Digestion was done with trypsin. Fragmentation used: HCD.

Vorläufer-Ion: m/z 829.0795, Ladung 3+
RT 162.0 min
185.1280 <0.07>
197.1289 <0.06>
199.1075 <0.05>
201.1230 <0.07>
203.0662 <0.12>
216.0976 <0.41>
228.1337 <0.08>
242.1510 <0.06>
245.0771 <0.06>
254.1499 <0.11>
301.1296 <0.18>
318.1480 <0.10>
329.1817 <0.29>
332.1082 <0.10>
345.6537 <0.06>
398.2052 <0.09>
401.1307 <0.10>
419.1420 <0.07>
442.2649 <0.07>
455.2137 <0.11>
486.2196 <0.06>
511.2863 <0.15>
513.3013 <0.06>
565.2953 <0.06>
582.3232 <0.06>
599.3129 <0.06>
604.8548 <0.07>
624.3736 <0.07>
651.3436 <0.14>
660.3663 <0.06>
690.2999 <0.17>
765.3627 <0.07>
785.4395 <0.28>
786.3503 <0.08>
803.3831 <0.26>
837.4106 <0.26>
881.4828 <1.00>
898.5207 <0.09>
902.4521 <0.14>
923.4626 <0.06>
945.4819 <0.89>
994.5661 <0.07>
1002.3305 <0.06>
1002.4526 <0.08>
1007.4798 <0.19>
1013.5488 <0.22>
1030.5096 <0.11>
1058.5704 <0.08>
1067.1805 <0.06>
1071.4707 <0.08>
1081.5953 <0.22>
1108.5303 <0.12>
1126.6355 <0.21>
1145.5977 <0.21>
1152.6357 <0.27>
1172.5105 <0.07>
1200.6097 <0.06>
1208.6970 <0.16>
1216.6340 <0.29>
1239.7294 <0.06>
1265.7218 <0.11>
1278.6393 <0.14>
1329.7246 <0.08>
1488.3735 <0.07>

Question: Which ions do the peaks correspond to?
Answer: 301.1296 [b(2)], 345.6537 [b(5)++], 651.3436 [y(5)], 690.2999 [b(5)], 786.3503 [b(6)-NH3], 803.3831 [b(6)], 837.4106 [y(7)], 902.4521 [b(7)], 1007.4798 [y(9)-CH4SO], 1030.5096 [b(8)], 1071.4707 [y(9)], 1108.5303 [y(10)-CH4SO], 1200.6097 [b(10)], 1278.6393 [y(12)-CH4SO]

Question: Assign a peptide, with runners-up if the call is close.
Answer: YHFNQLVQLGLTSM[Oxidation]GEAEYLR (99%)
Probably mixed in: TNILASIPVGEAM[Oxidation]LGR (2+), giving 216.0976 [b(2)], 329.1817 [b(3)], 442.2649 [b(4)], 513.3013 [b(5)], 945.4819 [y(9)], 1058.5704 [y(10)], 1145.5977 [y(11)], 1216.6340 [y(12)], 1329.7246 [y(13)]